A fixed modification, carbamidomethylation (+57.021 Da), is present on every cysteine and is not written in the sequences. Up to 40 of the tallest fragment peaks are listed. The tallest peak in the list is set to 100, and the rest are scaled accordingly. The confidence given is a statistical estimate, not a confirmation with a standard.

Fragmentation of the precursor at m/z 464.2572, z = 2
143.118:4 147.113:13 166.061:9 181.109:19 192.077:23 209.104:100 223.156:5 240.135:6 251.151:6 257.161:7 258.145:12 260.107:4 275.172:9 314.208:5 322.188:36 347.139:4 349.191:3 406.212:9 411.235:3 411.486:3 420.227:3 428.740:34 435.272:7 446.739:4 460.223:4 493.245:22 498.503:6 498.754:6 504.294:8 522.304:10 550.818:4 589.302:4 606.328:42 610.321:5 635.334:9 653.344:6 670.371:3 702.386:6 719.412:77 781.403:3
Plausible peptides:
1. AHILSMQK, probability 99%
Precursor error: -1.0 ppm
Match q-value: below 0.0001
From protein: Type II inositol 1,4,5-trisphosphate 5-phosphatase (INPP5B, P32019)
Residues the ladder does not order: none
Annotation:
  147.11 y1+
  181.11 a2+
  209.10 b2+
  223.16 int. HI-CO
  251.15 int. HI
  257.16 y2-H2O+
  258.15 y2-NH3+
  260.11 int. MQ
  275.17 y2+
  314.21 int. ILS
  322.19 b3+
  347.14 int. SMQ
  406.21 y3+
  420.23 y7-NH3++
  428.74 y7++
  435.27 b4+
  460.22 int. LSMQ
  493.25 y4+
  504.29 b5-H2O+
  522.30 b5+
  589.30 y5-NH3+
  606.33 y5+
  635.33 b6-H2O+
  653.34 b6+
  702.39 y6-NH3+
  719.41 y6+
  781.40 b7+

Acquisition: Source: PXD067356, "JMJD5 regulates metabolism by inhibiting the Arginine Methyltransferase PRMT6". Species in the dataset: Homo sapiens and Mus musculus. Conditions of this sample: genotype: JMJD5 wild type. Proteolytic enzyme: trypsin. Instrument = Orbitrap Fusion Lumos; fragmentation = HCD.